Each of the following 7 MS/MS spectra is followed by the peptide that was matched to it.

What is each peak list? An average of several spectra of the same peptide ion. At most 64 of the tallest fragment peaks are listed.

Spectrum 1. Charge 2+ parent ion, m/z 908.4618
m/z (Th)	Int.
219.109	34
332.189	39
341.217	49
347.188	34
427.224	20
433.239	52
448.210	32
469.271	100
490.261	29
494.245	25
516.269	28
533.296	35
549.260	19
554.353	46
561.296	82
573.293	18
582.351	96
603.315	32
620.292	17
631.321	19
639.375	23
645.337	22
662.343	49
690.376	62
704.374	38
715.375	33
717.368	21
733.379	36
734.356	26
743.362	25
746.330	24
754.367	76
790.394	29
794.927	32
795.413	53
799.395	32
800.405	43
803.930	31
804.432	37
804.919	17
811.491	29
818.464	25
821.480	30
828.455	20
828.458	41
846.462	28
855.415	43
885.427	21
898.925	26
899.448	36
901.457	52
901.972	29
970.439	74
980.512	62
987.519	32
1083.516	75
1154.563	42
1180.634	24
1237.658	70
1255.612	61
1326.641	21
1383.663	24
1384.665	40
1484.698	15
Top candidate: FAITGATALDTPYFEAK, 0.99
Annotated peaks:
- b2, 219.109
- b3, 332.189
- y3, 347.188
- b4, 433.239
- b5, 490.261
- a6, 533.296
- b6, 561.296
- b7, 662.343
- b8-H2O, 715.375
- b8, 733.379
- y6, 754.367
- y15-H2O++, 790.394
- y15++, 799.395
- a9, 818.464
- b9-H2O, 828.458
- b9, 846.462
- y7, 855.415
- precursor-H2O++, 899.448
- y8, 970.439
- y9, 1083.516
- y10, 1154.563
- y11, 1255.612
- y12, 1326.641
- y13, 1383.663
- y13 M+1, 1384.665
- y14, 1484.698

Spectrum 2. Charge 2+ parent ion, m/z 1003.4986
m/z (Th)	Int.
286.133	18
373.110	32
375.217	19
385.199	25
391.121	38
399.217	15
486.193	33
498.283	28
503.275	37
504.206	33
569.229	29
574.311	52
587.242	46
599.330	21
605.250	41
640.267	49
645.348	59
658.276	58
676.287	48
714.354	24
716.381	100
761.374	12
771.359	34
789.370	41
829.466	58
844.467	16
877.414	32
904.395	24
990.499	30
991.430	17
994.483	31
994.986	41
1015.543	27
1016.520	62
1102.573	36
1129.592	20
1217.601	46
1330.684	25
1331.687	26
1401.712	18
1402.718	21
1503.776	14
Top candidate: EC[+57.0215]TLTALDSWIAAAQLDK, 0.99
Annotated peaks:
- b3-H2O, 373.110
- y3, 375.217
- b3, 391.121
- b4-H2O, 486.193
- y4, 503.275
- b4, 504.206
- y5, 574.311
- b5-H2O, 587.242
- b5, 605.250
- y6, 645.348
- b6-H2O, 658.276
- b6, 676.287
- y7, 716.381
- a7, 761.374
- b7-H2O, 771.359
- b7, 789.370
- y8, 829.466
- b8, 904.395
- b9, 991.430
- precursor-H2O++, 994.483
- precursor-H2O++ M+1, 994.986
- y9, 1015.543
- y10, 1102.573
- y11, 1217.601
- y12, 1330.684
- y12 M+1, 1331.687
- y13, 1401.712
- y13 M+1, 1402.718

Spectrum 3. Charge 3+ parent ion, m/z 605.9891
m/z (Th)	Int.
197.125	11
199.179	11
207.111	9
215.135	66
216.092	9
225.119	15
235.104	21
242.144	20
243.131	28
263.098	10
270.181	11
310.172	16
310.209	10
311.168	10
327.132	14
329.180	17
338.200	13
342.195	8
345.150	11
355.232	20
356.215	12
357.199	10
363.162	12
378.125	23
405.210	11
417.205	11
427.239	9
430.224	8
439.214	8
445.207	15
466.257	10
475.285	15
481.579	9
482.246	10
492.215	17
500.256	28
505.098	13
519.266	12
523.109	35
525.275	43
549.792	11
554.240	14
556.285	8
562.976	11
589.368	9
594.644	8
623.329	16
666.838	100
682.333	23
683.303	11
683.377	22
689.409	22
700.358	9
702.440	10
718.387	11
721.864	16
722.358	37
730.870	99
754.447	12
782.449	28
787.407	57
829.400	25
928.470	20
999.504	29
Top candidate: ELLQSFVAVFKDEYK, 0.99
Annotated peaks:
- int. SF-CO, 207.111
- a2, 215.135
- int. QS, 216.092
- b2-H2O, 225.119
- int. SF, 235.104
- int. LQ, 242.144
- b2, 243.131
- int. VAV, 270.181
- y2, 310.172
- int. LQS-H2O, 311.168
- int. LQS, 329.180
- b3-H2O, 338.200
- int. QSF-H2O, 345.150
- int. LLQ, 355.232
- b3, 356.215
- int. QSF, 363.162
- int. SFVA, 405.210
- y3, 439.214
- b4-H2O, 466.257
- y8++, 500.256
- y13+++, 525.275
- y9++, 549.792
- y4, 554.240
- y14+++, 562.976
- y10++, 623.329
- y11++, 666.838
- y5, 682.333
- b6-H2O, 700.358
- y12-H2O++, 721.864
- y12-NH3++, 722.358
- y12++, 730.870
- y13++, 787.407
- y6, 829.400
- y7, 928.470
- y8, 999.504

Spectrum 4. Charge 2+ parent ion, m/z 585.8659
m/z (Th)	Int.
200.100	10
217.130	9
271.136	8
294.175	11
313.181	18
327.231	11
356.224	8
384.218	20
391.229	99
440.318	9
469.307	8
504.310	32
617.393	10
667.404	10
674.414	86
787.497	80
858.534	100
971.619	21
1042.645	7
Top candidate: GAALALGILPFK, 0.99
Annotated peaks:
- b3, 200.100
- y2, 294.175
- b4, 313.181
- a5, 356.224
- b5, 384.218
- y3, 391.229
- y4, 504.310
- y5, 617.393
- b8, 667.404
- y6, 674.414
- y7, 787.497
- y8, 858.534
- y9, 971.619
- y10, 1042.645

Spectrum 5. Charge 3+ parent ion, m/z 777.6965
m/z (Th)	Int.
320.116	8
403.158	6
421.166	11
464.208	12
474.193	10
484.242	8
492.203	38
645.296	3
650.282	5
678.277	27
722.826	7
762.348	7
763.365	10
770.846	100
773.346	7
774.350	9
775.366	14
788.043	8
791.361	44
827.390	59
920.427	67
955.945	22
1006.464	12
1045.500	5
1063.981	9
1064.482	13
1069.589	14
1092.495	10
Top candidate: FGDTAWLPSSSHGSLNAQQGDR, 0.90
Annotated peaks:
- b3, 320.116
- b4-H2O, 403.158
- b4, 421.166
- a5, 464.208
- b5-H2O, 474.193
- int. WLPS, 484.242
- b5, 492.203
- a6, 650.282
- b6, 678.277
- a7, 763.365
- y15++, 770.846
- b7-H2O, 773.346
- b7, 791.361
- y16++, 827.390
- y17++, 920.427
- y18++, 955.945
- y19++, 1006.464
- y10, 1045.500
- y20++, 1063.981
- y20++ M+1, 1064.482
- y21++, 1092.495

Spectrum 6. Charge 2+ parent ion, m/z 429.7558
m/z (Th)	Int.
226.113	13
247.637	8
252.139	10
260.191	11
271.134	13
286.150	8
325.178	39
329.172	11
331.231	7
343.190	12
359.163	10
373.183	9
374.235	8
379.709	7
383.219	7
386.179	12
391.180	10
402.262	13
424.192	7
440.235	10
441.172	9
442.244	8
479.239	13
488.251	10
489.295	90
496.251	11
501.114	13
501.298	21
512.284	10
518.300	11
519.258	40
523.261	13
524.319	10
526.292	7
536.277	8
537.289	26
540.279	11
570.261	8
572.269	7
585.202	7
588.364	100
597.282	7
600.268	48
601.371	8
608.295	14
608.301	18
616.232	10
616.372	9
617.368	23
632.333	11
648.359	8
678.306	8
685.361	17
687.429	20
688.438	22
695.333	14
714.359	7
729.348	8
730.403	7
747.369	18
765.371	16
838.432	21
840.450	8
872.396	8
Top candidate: GNVVSAALK, 0.99
Annotated peaks:
- y2, 260.191
- b3, 271.134
- int. VSAA, 329.172
- y3, 331.231
- int. SAAL, 343.190
- y4, 402.262
- y5, 489.295
- y6, 588.364
- y7, 687.429

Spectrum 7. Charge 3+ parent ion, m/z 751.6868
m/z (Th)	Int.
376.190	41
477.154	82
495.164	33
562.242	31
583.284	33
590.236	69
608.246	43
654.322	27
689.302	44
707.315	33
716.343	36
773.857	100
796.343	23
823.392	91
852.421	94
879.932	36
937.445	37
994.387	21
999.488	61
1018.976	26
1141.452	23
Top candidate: ESYDLVDGDFLFTPAGDVHR, 0.99
Annotated peaks:
- y7++, 376.190
- b4-H2O, 477.154
- b4, 495.164
- y5, 583.284
- b5-H2O, 590.236
- b5, 608.246
- y6, 654.322
- b6-H2O, 689.302
- b6, 707.315
- y13++, 716.343
- y14++, 773.857
- y15++, 823.392
- y8, 852.421
- y16++, 879.932
- y17++, 937.445
- b9, 994.387
- y9, 999.488
- y18++, 1018.976
- b10, 1141.452

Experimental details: Sample species: Zea mays. Fragmentation = CID.